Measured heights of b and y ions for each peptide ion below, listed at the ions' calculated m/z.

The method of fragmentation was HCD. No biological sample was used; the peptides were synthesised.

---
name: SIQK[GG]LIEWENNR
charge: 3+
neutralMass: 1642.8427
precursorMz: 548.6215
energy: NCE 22
moz: [175.119, 201.123, 289.162, 329.182, 342.706, 359.667, 399.248, 403.205, 424.188, 463.769, 480.730, 532.247, 537.272, 556.809, 571.320, 621.330, 658.341, 718.327, 722.371, 797.488, 847.369, 926.531, 960.453, 1073.537, 1112.610]
abundance: [30, 260, 30, 60, 30, 180, 70, 190, 60, 60, 80, 300, 50, 40, 50, 20, 300, 509, 999, 140, 390, 100, 70, 10, 20]
ann: ["y1", "b2", "y2", "b3", "b5(2+)", "y5(2+)", "b6(2+)", "y3", "y6(2+)", "b7(2+)", "y7(2+)", "y4", "y8(2+)", "b8(2+)", "b4", "b9(2+)", "y9(2+)", "y5", "y10(2+)", "b6", "y6", "b7", "y7", "y8", "b8"]

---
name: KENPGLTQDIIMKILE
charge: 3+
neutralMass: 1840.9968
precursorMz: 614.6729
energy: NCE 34
moz: [148.060, 258.145, 261.145, 263.635, 320.177, 370.701, 372.188, 373.728, 374.229, 492.243, 502.324, 526.262, 548.785, 605.327, 633.364, 639.346, 734.895, 740.394, 746.448, 791.437, 859.532, 868.452, 974.559, 983.479, 1096.563, 1209.647, 1340.688]
abundance: [773, 40, 480, 67, 27, 107, 480, 53, 133, 173, 426, 386, 80, 53, 826, 892, 27, 293, 746, 226, 120, 107, 107, 999, 253, 107, 80]
ann: ["y1", "b2", "y2", "b5(2+)", "b6(2+)", "b7(2+)", "b3", "y6(2+)", "y3", "b9(2+)", "y4", "b5", "b10(2+)", "b11(2+)", "y5", "b6", "b13(2+)", "b7", "y6", "b14(2+)", "y7", "b8", "y8", "b9", "b10", "b11", "b12"]

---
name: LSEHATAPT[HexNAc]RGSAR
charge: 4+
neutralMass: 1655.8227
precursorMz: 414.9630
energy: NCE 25
moz: [175.119, 201.123, 390.210, 442.221, 443.229, 467.225, 471.232, 474.249, 515.253, 538.262, 595.810, 639.310, 662.828, 664.339, 710.347]
abundance: [310, 999, 340, 240, 330, 989, 70, 130, 879, 859, 400, 100, 240, 90, 250]
ann: ["y1", "b2", "y4", "b11(3+)", "y11(3+)", "b4", "b12(3+)", "y7(2+)", "y13(3+)", "b5", "y10(2+)", "b6", "b11(2+)", "y11(2+)", "b7"]

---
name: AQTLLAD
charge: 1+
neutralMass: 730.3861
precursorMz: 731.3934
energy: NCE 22
moz: [200.103, 301.151, 318.166, 414.235, 431.250, 527.319, 532.298, 598.356]
abundance: [30, 80, 30, 400, 90, 989, 170, 999]
ann: ["b2", "b3", "y3", "b4", "y4", "b5", "y5", "b6"]

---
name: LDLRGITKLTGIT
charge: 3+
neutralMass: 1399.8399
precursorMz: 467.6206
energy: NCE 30
moz: [120.066, 229.118, 233.150, 385.232, 449.279, 498.303, 505.821, 555.325, 556.345, 584.856, 586.872, 632.398, 641.398, 644.385, 668.409, 733.445, 769.457, 897.552, 1010.636, 1168.705]
abundance: [999, 90, 20, 30, 50, 30, 60, 60, 50, 270, 130, 70, 120, 220, 140, 30, 150, 100, 30, 40]
ann: ["y1", "b2", "y2", "b7(2+)", "b8(2+)", "b4", "b9(2+)", "b5", "b10(2+)", "b11(2+)", "y11(2+)", "y6", "b12(2+)", "y12(2+)", "b6", "y7", "b7", "b8", "b9", "b11"]

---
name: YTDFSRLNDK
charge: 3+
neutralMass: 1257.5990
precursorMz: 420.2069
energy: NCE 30
moz: [147.113, 262.140, 265.118, 366.704, 376.183, 440.238, 497.751, 548.275, 645.368, 732.400, 879.468, 994.495]
abundance: [196, 125, 54, 71, 54, 553, 731, 999, 36, 178, 178, 54]
ann: ["y1", "y2", "b2", "y6(2+)", "y3", "y7(2+)", "y8(2+)", "y9(2+)", "y5", "y6", "y7", "y8"]

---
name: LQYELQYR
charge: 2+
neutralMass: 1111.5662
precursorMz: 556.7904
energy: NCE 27
moz: [175.119, 242.150, 338.182, 405.213, 436.219, 466.241, 500.248, 534.256, 579.325, 708.367, 871.431, 999.489]
abundance: [60, 529, 70, 40, 20, 100, 50, 20, 140, 210, 999, 30]
ann: ["y1", "b2", "y2", "b3", "y6(2+)", "y3", "y7(2+)", "b4", "y4", "y5", "y6", "y7"]

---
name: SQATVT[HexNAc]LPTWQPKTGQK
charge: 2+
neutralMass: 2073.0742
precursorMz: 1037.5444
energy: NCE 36
moz: [216.098, 287.135, 332.193, 388.183, 433.241, 487.251, 585.817, 658.388, 786.447, 972.526, 1073.574, 1170.627, 1283.711]
abundance: [350, 200, 30, 110, 110, 30, 120, 979, 20, 100, 70, 999, 140]
ann: ["b2", "b3", "y3", "b4", "y4", "b5", "y10(2+)", "y6", "y7", "y8", "y9", "y10", "y11"]